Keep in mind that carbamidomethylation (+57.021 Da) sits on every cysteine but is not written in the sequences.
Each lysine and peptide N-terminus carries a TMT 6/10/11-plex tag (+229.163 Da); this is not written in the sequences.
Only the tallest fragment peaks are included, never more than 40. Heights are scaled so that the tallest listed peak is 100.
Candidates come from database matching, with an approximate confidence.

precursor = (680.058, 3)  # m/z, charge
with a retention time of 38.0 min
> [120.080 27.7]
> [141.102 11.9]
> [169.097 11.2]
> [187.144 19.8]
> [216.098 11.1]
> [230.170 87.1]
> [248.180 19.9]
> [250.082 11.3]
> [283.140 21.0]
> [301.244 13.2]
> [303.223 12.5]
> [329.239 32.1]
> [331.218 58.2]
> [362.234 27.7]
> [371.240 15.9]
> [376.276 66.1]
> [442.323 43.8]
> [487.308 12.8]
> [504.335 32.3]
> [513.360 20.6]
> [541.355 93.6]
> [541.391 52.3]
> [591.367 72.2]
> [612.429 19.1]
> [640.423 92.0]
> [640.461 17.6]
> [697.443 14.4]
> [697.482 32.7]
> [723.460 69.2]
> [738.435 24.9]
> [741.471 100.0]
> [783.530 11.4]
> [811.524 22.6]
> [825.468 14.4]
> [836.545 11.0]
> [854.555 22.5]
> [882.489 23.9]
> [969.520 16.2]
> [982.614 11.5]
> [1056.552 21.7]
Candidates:
- TPLVTIQSSGSFSQK (confidence 99%)
Chemical formula: C85[13C]8H154N20[15N]2O28 | Backbone bonds with an ion: 13 of 14 | From protein: Murinoglobulin-1 (Mug1, Q03626) | Position in protein: 1288-1302 | Order not shown by the fragments: P2-L3
Fragment annotation:
> [120.080 27.7] Imm-F
> [141.102 11.9] n/a
> [169.097 11.2] n/a
> [187.144 19.8] n/a
> [216.098 11.1] int. QS
> [230.170 87.1] intact tag
> [248.180 19.9] n/a
> [250.082 11.3] n/a
> [283.140 21.0] n/a
> [301.244 13.2] n/a
> [303.223 12.5] a_1+
> [329.239 32.1] n/a
> [331.218 58.2] b_1+
> [362.234 27.7] n/a
> [371.240 15.9] n/a
> [376.276 66.1] y_1+
> [442.323 43.8] n/a
> [487.308 12.8] y_2-NH3+
> [504.335 32.3] y_2+
> [513.360 20.6] a_3+
> [541.355 93.6] b_3+
> [541.391 52.3] n/a
> [591.367 72.2] y_3+
> [612.429 19.1] a_4+
> [640.423 92.0] b_4+
> [640.461 17.6] n/a
> [697.443 14.4] n/a
> [697.482 32.7] n/a
> [723.460 69.2] b_5-H2O+
> [738.435 24.9] y_4+
> [741.471 100.0] b_5+
> [783.530 11.4] n/a
> [811.524 22.6] n/a
> [825.468 14.4] y_5+
> [836.545 11.0] b_6-H2O+
> [854.555 22.5] b_6+
> [882.489 23.9] y_6+
> [969.520 16.2] y_7+
> [982.614 11.5] b_7+
> [1056.552 21.7] y_8+

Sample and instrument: Sample origin: Rattus norvegicus. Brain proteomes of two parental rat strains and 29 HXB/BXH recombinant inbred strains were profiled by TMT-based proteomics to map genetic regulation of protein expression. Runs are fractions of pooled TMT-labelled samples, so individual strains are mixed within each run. Sample conditions: material: whole brain. Enzyme: trypsin. Run on Orbitrap Fusion, fragmented with HCD.